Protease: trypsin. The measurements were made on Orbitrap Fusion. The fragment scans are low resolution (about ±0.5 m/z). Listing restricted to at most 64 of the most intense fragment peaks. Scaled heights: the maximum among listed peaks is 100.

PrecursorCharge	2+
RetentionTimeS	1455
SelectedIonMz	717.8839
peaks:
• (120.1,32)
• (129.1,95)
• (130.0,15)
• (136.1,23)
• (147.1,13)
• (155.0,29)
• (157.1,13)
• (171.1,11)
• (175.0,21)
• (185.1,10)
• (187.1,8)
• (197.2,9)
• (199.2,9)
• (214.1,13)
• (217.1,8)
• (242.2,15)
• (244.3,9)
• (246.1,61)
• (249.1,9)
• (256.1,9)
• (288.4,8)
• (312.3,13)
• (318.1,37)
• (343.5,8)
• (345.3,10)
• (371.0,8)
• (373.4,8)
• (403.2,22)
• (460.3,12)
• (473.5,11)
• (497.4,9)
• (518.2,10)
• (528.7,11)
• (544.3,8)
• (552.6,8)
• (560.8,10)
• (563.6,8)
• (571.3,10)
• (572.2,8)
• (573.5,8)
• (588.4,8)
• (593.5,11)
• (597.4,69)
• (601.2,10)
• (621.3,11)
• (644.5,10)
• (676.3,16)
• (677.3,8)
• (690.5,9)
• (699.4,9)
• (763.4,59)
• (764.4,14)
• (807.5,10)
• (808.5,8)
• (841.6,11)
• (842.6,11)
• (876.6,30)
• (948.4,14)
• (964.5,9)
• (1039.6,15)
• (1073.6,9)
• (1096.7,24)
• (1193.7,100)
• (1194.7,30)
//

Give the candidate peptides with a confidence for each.
KIPGYISSEVDAR - 0.99

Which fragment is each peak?
175.0 y1 +R, 246.1 y2 +A, 460.3 y4 +VD, 676.3 y6 +SE, 763.4 y7 +S, 876.6 y8 +I, 1039.6 y9 +Y, 1096.7 y10 +G, 1193.7 y11 +P, 597.4 y11^2, 242.2 b2 +KI, 157.1 y1-18, 571.3 y5-18, 588.4 y11-18^2, 214.1 a2, 136.1 Imm-Y, 677.3 y6 iso1, 764.4 y7 iso1, 1194.7 y11 iso1

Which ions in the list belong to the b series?
b2.

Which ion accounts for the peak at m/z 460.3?
The signal at m/z 460.3 corresponds to y4, namely the last 4 residues (VDAR), charge 1+.

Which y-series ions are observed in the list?
y1, y2, y4, y6, y7, y8, y9, y10 and y11.

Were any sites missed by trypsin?
1: after K1.